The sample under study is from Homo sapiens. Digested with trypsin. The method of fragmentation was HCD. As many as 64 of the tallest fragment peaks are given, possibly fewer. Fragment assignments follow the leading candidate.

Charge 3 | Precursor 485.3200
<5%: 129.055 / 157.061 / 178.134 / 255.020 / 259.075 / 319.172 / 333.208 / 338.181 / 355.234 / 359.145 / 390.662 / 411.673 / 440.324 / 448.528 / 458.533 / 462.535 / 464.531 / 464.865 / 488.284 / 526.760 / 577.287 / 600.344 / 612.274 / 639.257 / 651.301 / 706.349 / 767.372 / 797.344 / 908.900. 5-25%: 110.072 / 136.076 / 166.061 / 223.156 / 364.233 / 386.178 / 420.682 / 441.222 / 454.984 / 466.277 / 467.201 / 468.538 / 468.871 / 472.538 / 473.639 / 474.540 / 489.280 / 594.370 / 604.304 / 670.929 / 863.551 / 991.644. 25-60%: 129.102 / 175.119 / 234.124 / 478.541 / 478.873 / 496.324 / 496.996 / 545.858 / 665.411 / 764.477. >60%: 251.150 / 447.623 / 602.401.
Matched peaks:
y1 +R 175.119
y2 +Y 338.181
y3 +K 466.277
y4 +K 594.370
y5 +A 665.411
y5++ 333.208
y6 +V 764.477
y7 +V 863.551
y8 +K 991.644
y8++ 496.324
y9++ +V 545.858
y10++ +I 602.401
y11++ +H 670.929
y11+++ 447.623
b2 +LH 251.150
b3 +I 364.233
a2 223.156
int(IVKV) 440.324
Imm-H 110.072
Imm-Y 136.076
Leading candidate: LHIVKVVAKKYR
Match confidence: 99%
Modifications: none | Molecular formula: C69H120N20O14 | Theoretical neutral mass: 1452.9293 Da | Matched intensity: 57% | Cleavages seen: 11 of 11 | From protein: Chloride intracellular channel protein 4 (CLIC4, Q9Y696) | Observed mass: 1452.938 Da | Order not fixed by the main ion series: none